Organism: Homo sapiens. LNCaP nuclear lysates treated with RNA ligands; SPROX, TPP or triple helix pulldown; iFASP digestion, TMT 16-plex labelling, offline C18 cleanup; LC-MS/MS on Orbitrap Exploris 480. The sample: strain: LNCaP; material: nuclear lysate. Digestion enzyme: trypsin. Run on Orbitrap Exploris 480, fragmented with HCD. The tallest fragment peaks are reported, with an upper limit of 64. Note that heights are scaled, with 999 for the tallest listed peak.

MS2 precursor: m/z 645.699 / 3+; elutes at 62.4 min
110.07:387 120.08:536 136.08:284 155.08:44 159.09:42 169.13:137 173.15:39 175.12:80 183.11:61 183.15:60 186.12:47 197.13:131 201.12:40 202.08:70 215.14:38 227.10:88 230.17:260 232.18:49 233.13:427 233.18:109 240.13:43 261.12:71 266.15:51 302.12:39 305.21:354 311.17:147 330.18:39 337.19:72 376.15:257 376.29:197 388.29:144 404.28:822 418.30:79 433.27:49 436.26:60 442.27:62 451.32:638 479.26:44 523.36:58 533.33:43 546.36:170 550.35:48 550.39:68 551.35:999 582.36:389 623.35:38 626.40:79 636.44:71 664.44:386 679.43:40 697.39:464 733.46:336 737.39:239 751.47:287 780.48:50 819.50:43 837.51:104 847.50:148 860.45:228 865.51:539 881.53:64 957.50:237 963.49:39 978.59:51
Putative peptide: (+304.21)-VFISNIPYDMK(+304.21)
Chance of being right: 99%
Other candidates: none close
PTMs: a TMTpro tag on the N-terminus and a TMTpro tag on K11
Chemical formula: C78[13C]14H145N15[15N]4O23S
Calculated monoisotopic mass: 1934.0833 Da
Intensity explained: 72%
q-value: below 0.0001
Organism: Homo sapiens
Measured neutral mass: 1934.075 Da
Peaks accounted for:
m/z 120.08: F immonium
m/z 136.08: Y immonium
m/z 183.11: IS-H2O internal
m/z 201.12: IS internal
m/z 202.08: SN internal
m/z 233.13: PY-CO internal
m/z 261.12: PY internal
m/z 305.21: tag ion
m/z 376.15: PYD internal
m/z 376.29: a1
m/z 404.28: b1
m/z 451.32: y1
m/z 479.26: y5^2+
m/z 523.36: a2
m/z 551.35: b2
m/z 582.36: y2
m/z 636.44: a3
m/z 664.44: b3
m/z 697.39: y3
m/z 733.46: b4-H2O
m/z 751.47: b4
m/z 837.51: a5
m/z 847.50: b5-H2O
m/z 860.45: y4
m/z 865.51: b5
m/z 957.50: y5
m/z 978.59: b6